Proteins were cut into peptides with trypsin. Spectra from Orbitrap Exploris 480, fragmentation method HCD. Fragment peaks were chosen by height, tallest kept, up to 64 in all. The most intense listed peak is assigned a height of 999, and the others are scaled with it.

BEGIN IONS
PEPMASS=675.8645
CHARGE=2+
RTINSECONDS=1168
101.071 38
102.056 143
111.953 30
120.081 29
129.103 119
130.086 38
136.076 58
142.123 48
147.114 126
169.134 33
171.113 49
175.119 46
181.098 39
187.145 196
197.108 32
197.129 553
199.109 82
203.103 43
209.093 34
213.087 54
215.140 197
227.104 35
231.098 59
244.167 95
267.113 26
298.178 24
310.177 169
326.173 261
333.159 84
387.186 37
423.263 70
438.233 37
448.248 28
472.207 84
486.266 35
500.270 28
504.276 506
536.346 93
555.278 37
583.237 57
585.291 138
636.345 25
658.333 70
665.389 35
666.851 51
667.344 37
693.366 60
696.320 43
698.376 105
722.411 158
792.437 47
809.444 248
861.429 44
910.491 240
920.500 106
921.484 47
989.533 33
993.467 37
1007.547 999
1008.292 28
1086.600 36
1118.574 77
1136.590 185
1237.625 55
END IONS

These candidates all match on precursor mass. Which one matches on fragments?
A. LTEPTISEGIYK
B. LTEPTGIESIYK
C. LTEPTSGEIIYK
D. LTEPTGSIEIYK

C - LTEPTSGEIIYK.

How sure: near certain, 99%
Marked peaks:
- immonium E, 102.056
- y1-H2O, 129.103
- y1-NH3, 130.086
- immonium Y, 136.076
- y1, 147.114
- PT-CO internal, 171.113
- PT-H2O internal, 181.098
- a2, 187.145
- b2-H2O, 197.129
- PT internal, 199.109
- TE-CO internal, 203.103
- EP-H2O internal, 209.093
- TE-H2O internal, 213.087
- b2, 215.140
- EP internal, 227.104
- TE internal, 231.098
- y2, 310.177
- b3-H2O, 326.173
- SGEI internal, 387.186
- y3, 423.263
- PTSGE internal, 472.207
- y9^2+, 504.276
- y4, 536.346
- PTSGEI internal, 585.291
- y5, 665.389
- p-NH3^2+, 667.344
- y6, 722.411
- y7, 809.444
- y8, 910.491
- y9-H2O, 989.533
- y9, 1007.547
- y10-H2O, 1118.574
- y10, 1136.590
- y11, 1237.625
Likely co-fragmented peptide: KTAATDGYNAIQVGFGEKR [z=3] - y1 175.119, y5 636.345, y6 693.366, y7 792.437, y8 920.500, b10 993.467